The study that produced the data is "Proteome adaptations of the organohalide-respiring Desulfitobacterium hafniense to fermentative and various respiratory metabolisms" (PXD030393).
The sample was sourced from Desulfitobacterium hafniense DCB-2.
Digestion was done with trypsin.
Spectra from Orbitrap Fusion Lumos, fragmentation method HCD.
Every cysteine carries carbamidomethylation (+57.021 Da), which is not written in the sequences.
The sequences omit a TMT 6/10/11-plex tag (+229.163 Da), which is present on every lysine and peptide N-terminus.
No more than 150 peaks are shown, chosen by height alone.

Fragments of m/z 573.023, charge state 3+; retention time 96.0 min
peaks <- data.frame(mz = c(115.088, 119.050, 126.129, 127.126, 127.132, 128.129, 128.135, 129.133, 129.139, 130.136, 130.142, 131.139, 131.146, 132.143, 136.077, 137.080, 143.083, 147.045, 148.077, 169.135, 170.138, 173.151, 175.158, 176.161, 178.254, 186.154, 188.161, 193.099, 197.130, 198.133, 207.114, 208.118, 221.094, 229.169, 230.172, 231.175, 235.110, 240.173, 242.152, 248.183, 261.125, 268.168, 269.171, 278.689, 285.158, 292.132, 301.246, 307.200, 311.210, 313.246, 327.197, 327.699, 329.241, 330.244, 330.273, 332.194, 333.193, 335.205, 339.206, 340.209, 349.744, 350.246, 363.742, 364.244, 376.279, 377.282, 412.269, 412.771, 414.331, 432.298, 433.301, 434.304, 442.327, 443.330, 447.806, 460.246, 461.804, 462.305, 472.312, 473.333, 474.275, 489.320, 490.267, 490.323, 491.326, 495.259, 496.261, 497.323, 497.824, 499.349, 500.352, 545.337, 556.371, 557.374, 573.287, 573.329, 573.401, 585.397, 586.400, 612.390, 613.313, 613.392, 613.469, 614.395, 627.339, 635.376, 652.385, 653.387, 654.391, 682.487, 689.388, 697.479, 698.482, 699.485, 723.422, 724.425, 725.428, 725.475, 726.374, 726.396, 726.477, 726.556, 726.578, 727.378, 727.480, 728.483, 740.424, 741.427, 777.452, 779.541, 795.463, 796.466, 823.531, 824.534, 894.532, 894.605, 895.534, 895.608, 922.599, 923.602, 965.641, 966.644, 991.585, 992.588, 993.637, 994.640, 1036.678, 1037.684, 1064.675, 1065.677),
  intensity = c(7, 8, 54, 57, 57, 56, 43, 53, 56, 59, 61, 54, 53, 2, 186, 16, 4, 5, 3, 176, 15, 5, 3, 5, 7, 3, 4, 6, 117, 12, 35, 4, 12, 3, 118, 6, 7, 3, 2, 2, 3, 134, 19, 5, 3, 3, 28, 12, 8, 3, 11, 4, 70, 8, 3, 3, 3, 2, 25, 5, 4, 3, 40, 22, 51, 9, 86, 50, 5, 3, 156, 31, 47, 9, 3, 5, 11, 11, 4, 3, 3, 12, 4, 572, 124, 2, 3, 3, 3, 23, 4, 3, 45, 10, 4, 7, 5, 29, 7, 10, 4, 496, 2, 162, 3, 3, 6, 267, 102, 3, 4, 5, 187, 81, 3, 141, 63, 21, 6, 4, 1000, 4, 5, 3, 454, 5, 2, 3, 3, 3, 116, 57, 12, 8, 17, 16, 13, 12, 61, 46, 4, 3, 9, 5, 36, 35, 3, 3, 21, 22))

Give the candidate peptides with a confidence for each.
VIGGGLPVAAYGGK, 99%

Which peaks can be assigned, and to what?
115.088 int. AA-CO | 126.129 reporter | 127.126 reporter | 127.132 reporter | 128.129 reporter | 128.135 reporter | 129.133 reporter | 129.139 reporter | 130.136 reporter | 130.142 reporter | 131.139 reporter | 131.146 reporter | 132.143 reporter 13C | 136.077 immonium Y | 137.080 immonium Y 13C | 143.083 int. AA | 169.135 int. PV-CO | 170.138 int. PV-CO 13C | 193.099 int. YG-CO | 197.130 int. PV | 198.133 int. PV 13C | 207.114 int. AY-CO | 208.118 int. AY-CO 13C | 221.094 int. YG | 230.172 tag ion | 231.175 tag ion 13C | 235.110 int. AY | 242.152 int. VAA | 268.168 int. GLP | 269.171 int. GLP 13C | 285.158 int. IGGG | 292.132 int. AYG | 301.246 a1 | 327.197 y4++ | 327.699 y4++ 13C | 329.241 b1 | 330.244 b1 13C | 339.206 int. PVAA | 340.209 int. PVAA 13C | 376.279 y1 | 377.282 y1 13C | 414.331 a2 | 433.301 y2 | 434.304 y2 13C | 442.327 b2 | 443.330 b2 13C | 472.312 y3-H2O | 490.323 y3 | 491.326 y3 13C | 499.349 b3 | 500.352 b3 13C | 556.371 b4 | 557.374 b4 13C | 585.397 a5 | 586.400 a5 13C | 613.392 b5 | 614.395 b5 13C | 635.376 y4-H2O | 653.387 y4 | 654.391 y4 13C | 698.482 a6 | 699.485 a6 13C | 724.425 y5 | 725.428 y5 13C | 726.477 b6 | 795.463 y6 | 796.466 y6 13C | 823.531 b7 | 824.534 b7 13C | 894.532 y7 | 894.605 a8 | 895.534 y7 13C | 895.608 a8 13C | 922.599 b8 | 923.602 b8 13C | 965.641 a9 | 966.644 a9 13C | 991.585 y8 | 992.588 y8 13C | 993.637 b9 | 994.640 b9 13C | 1036.678 a10 | 1037.684 a10 13C | 1064.675 b10 | 1065.677 b10 13C

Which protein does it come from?
Glutamate-1-semialdehyde 2,1-aminomutase (hemL, B8G2L6), residues 270 to 283.

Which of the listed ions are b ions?
b1, b2, b3, b4, b5, b6, b7, b8, b9 and b10.

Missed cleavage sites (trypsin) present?
No missed sites.